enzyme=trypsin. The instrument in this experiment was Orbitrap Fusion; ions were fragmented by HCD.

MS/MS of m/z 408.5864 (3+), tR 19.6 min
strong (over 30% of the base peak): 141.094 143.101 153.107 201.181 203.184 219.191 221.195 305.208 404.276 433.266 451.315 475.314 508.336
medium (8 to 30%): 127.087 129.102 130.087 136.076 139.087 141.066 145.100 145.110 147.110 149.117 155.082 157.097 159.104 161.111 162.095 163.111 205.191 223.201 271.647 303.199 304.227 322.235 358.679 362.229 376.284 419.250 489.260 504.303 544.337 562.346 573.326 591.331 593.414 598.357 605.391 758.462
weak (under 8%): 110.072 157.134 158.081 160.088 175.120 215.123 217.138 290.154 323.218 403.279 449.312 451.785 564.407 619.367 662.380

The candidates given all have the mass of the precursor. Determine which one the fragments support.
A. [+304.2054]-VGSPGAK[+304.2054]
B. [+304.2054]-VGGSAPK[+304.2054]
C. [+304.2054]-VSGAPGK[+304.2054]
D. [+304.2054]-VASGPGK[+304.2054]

Option D.

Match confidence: confident, 99%
Fragment annotation: 303.199 y3++; 305.208 tag ion; 376.284 a1; 404.276 b1; 451.315 y1; 475.314 b2; 508.336 y2; 544.337 b3-H2O; 562.346 b3; 605.391 y3; 619.367 b4